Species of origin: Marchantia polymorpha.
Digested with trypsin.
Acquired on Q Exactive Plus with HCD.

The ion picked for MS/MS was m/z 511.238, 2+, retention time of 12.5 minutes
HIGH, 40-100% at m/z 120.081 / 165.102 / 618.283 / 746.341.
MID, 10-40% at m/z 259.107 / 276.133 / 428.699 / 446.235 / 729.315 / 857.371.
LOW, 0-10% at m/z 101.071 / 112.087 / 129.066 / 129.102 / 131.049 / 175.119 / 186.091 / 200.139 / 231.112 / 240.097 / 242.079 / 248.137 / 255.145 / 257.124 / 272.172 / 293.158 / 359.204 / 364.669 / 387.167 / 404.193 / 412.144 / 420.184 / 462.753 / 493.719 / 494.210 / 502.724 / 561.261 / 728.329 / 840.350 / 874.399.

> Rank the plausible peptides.
FQQGDSSPR (prob. 0.99)

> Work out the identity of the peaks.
[(175.119, "y1 +R"), (272.172, "y2 +P"), (359.204, "y3 +S"), (446.235, "y4 +S"), (561.261, "y5 +D"), (618.283, "y6 +G"), (746.341, "y7 +Q"), (874.399, "y8 +Q"), (276.133, "b2 +FQ"), (404.193, "b3 +Q"), (255.145, "y2-NH3"), (728.329, "y7-H2O"), (729.315, "y7-NH3"), (364.669, "y7-H2O 2+"), (857.371, "y8-NH3"), (428.699, "y8-H2O 2+"), (259.107, "b2-NH3"), (387.167, "b3-NH3"), (248.137, "a2"), (502.724, "prec-NH3 2+"), (257.124, "int QQ"), (101.071, "immonium Q"), (112.087, "immonium R-NH3"), (120.081, "immonium F")]

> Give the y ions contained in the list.
y1, y2, y3, y4, y5, y6, y7 and y8.

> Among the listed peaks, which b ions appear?
b2 and b3.